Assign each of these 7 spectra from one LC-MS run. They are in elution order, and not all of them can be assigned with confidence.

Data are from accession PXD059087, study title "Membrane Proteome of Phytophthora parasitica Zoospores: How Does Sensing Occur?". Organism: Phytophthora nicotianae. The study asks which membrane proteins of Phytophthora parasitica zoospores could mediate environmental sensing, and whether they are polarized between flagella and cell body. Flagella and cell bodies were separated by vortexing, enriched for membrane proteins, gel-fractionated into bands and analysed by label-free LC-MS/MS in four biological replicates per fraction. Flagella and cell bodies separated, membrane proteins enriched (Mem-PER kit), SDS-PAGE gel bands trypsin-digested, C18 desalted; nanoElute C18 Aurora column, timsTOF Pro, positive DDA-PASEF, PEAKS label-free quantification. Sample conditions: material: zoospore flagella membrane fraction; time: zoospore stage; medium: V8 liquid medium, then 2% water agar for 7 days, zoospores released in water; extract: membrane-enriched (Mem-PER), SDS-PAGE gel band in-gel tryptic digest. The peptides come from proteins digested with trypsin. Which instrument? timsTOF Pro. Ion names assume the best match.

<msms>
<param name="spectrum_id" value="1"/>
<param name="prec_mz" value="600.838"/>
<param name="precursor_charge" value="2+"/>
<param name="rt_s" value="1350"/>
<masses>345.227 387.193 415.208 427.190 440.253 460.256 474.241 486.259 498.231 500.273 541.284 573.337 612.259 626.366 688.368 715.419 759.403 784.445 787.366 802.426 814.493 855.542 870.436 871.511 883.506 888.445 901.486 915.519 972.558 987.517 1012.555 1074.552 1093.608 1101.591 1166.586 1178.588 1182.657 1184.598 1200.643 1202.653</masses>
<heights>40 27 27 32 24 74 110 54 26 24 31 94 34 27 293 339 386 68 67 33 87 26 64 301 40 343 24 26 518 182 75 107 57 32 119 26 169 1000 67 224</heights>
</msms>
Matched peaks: 387.193 is b(4), 474.241 is y(5), 486.259 is b(5), 715.419 is y(7), 814.493 is y(8), 871.511 is y(9), 972.558 is y(10), 1012.555 is b(10), 1093.608 is b(11)-H2O, 1101.591 is y(11)
Candidates:
  VETGVIKPGMVA	0.99
Theoretical neutral mass: 1199.6584 Da
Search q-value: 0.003
Peptide ends: one end was not made by the enzyme
Order taken from the database: I6-K7, P8-M10, V11-A12

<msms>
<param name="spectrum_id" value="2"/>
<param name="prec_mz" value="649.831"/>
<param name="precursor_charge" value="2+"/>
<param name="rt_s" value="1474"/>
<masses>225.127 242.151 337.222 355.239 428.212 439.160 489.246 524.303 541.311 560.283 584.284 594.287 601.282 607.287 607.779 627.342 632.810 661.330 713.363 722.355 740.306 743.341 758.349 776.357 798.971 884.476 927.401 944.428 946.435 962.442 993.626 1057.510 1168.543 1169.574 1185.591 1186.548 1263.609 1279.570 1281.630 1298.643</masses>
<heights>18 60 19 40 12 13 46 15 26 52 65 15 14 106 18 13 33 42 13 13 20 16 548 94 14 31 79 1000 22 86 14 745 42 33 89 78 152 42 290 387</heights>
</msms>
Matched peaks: 225.127 is b(2)-NH3, 242.151 is b(2), 337.222 is b(3)-H2O, 355.239 is b(3), 489.246 is y(4), 541.311 is b(4), 560.283 is y(5), 584.284 is y(10)-H2O 2+, 661.330 is y(6), 722.355 is b(6)-NH3, 758.349 is y(7), 927.401 is y(8)-NH3, 944.428 is y(8), 1057.510 is y(9), 1168.543 is y(10)-NH3
Candidates:
  LQIWD(-18.01)TAGQER	0.75
  IQIWD(-18.01)TAGQER	0.10
Mass alone cannot separate the I and L versions.

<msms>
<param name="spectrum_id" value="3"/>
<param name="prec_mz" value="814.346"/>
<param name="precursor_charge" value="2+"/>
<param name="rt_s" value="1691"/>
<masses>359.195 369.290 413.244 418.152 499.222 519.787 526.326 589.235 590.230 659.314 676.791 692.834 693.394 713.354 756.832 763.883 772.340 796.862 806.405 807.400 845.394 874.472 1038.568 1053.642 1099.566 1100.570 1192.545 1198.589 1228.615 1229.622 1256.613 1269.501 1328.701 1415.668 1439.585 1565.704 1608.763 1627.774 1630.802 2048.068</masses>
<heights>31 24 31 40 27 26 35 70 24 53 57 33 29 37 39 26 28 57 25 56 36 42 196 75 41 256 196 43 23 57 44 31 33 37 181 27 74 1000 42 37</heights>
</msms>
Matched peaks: 359.195 is y(3), 659.314 is y(5), 676.791 is y(10) 2+, 845.394 is y(6), 1192.545 is y(9), 1269.501 is b(10)
Candidates:
  STSC(+57.02)PSYWWNPDK	0.99
Theoretical neutral mass: 1626.6773 Da
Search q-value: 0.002
Peptide ends: one end was not made by the enzyme
Order taken from the database: S1-S3, P5-Y7, W9-N10, P11-K13

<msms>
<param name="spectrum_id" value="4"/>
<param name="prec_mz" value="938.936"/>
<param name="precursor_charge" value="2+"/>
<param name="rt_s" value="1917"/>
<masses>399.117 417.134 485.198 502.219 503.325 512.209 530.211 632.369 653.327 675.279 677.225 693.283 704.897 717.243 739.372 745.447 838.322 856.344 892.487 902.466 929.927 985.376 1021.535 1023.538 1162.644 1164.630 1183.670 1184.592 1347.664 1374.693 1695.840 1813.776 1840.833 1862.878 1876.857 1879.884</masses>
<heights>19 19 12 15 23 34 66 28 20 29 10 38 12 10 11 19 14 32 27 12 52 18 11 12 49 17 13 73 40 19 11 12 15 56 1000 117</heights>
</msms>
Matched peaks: 399.117 is b(4)-H2O, 417.134 is b(4), 502.219 is a(5), 503.325 is y(5), 512.209 is b(5)-H2O, 530.211 is b(5), 632.369 is y(6), 675.279 is b(6)-H2O, 693.283 is b(6), 745.447 is y(7), 838.322 is b(7)-H2O, 856.344 is b(7), 892.487 is y(8), 929.927 is prec-H2O 2+, 985.376 is b(8), 1021.535 is y(9), 1184.592 is y(10), 1347.664 is y(11)
Candidates:
  EGN(+0.98)DLYYEM(+15.99)IESGVIK	0.85
Theoretical neutral mass: 1875.8448 Da
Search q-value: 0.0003
Taxon: Phytophthora nicotianae
Order taken from the database: E1-D4, S12-K16

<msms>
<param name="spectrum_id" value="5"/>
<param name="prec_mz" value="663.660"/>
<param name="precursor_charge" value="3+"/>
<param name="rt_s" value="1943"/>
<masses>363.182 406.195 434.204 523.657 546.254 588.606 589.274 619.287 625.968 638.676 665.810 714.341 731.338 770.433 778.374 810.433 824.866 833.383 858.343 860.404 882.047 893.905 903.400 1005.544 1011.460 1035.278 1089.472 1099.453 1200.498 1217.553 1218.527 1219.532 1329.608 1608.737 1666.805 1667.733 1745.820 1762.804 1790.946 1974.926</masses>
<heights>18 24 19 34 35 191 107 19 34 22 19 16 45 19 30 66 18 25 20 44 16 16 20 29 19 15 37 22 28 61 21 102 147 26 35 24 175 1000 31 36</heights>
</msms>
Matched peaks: 625.968 is y(17) 3+, 665.810 is y(12) 2+, 731.338 is y(13) 2+, 824.866 is y(15)-NH3 2+, 833.383 is y(15) 2+, 860.404 is y(7), 1089.472 is y(10), 1200.498 is y(11)-NH3, 1217.553 is y(11), 1608.737 is y(14), 1762.804 is y(16)
Candidates:
  IIPGFMIQGGDFTQHN(+0.98)GR	0.70
  IIPGFMIQGGDFTQ(+0.98)HNGR	0.15
The fragments leave the site open.

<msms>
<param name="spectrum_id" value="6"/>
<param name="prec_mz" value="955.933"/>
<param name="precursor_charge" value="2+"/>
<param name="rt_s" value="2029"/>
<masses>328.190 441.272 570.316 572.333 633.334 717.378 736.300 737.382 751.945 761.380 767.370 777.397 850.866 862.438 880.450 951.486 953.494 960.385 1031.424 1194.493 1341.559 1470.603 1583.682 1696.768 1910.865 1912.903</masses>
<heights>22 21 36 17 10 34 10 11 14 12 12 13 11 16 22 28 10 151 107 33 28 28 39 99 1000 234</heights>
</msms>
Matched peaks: 328.190 is b(3), 441.272 is b(4), 570.316 is b(5), 717.378 is b(6), 862.438 is b(7)-H2O, 880.450 is b(7), 951.486 is b(8), 960.385 is y(7), 1031.424 is y(8), 1194.493 is y(9), 1341.559 is y(10), 1470.603 is y(11), 1583.682 is y(12), 1696.768 is y(13), 1910.865 is prec
Candidates:
  DVLLEFYAPW(+15.99)C(+57.02)GHC(+57.02)K	0.55
  DVLLEFYAPWC(+57.02)GH(+15.99)C(+57.02)K	0.10
  DVLLEFYAP(+15.99)WC(+57.02)GHC(+57.02)K	0.05
The fragments leave the site open.

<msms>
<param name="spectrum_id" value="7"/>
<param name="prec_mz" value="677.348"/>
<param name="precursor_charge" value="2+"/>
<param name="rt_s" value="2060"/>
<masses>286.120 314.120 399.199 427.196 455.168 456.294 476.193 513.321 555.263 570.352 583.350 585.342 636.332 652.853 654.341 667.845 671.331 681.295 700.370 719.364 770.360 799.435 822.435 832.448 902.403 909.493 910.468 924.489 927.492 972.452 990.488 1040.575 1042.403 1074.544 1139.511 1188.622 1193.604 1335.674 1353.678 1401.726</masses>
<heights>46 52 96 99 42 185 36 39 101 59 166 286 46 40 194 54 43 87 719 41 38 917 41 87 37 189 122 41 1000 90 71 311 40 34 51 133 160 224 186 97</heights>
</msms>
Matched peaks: 286.120 is a(3), 314.120 is b(3), 427.196 is b(4), 456.294 is y(4), 555.263 is b(5), 585.342 is y(5), 636.332 is b(6)-H2O, 654.341 is b(6), 700.370 is y(6), 799.435 is y(7), 909.493 is y(8)-H2O, 910.468 is y(8)-NH3, 927.492 is y(8), 1040.575 is y(9)
Candidates:
  C(+39.99)AVIQVDEPALR	0.70